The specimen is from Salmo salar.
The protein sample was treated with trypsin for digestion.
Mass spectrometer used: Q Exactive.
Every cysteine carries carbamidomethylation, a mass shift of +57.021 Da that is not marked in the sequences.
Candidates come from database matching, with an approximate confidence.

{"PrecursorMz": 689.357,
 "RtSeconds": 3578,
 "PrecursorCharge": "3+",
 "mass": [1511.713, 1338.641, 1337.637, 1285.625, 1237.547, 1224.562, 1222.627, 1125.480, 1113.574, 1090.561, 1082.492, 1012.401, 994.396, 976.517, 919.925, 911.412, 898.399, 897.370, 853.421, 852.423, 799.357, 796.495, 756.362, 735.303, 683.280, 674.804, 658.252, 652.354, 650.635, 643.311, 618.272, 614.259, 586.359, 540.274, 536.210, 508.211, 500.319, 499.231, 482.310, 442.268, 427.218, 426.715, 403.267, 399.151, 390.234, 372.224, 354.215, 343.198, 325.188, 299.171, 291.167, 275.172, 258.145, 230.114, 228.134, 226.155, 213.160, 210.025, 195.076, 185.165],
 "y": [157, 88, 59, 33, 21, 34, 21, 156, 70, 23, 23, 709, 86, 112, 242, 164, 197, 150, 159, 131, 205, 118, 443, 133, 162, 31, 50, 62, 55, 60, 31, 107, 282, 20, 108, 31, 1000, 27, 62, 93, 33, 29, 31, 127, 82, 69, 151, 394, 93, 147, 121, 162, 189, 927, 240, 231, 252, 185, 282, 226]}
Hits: {"TQLVIPEGDHFVDDPKQK": "firm"}
Modifications: none | Formula: C92H144N24O30 | Calculated mass: 2065.0480 Da | Intensity explained: 55% | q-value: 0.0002 | Neutral mass: 2065.049 Da | Termini: one end was not made by the enzyme | Residues the ladder does not order: T1-Q2, P6-E7, G8-D9, F11-D14, Q17-K18
Peak annotations: [(185.165, "int(LV-CO)"), (213.160, "int(LV)"), (226.155, "int(PK)"), (230.114, "b2"), (258.145, "y2-NH3"), (275.172, "y2"), (299.171, "y5-H2O++"), (325.188, "b3-H2O"), (343.198, "b3"), (354.215, "int(PKQ)"), (399.151, "int(PEGD)"), (403.267, "y3"), (442.268, "b4"), (482.310, "y4-H2O"), (499.231, "int(DHFV)"), (500.319, "y4"), (536.210, "int(PEGDH)"), (643.311, "y11++"), (683.280, "int(PEGDHF)"), (756.362, "y13++"), (976.517, "y8"), (1090.561, "b10"), (1113.574, "y9"), (1285.625, "y11"), (1511.713, "y13")]